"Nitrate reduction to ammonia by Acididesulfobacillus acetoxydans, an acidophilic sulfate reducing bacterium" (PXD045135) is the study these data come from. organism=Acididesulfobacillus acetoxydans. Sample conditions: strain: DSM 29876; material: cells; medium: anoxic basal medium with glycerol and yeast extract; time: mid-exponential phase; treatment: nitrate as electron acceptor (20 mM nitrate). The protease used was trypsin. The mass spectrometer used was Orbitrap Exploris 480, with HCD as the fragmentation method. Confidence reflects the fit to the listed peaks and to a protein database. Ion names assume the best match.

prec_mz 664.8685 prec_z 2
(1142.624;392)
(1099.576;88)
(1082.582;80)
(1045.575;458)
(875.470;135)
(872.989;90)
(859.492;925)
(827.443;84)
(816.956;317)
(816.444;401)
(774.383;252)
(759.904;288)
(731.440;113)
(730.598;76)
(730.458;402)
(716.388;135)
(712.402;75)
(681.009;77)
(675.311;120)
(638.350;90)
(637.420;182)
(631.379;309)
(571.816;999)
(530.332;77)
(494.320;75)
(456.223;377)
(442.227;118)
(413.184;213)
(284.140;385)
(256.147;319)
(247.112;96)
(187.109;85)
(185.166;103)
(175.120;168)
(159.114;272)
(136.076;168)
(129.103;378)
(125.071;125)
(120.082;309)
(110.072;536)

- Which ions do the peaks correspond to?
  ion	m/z
y1 +R	175.120
y4 +ELL	530.332
y5 +T	631.379
y7 +EV	859.492
y8 +W	1045.575
y9 +P	1142.624
y9(2+)	571.816
b2 +SV	187.109
a2	159.114
int. PW-CO	256.147
int. PW	284.140
int. PWE	413.184

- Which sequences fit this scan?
  SVPWEVTELLR (confidence 99%)

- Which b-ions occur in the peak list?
  b2.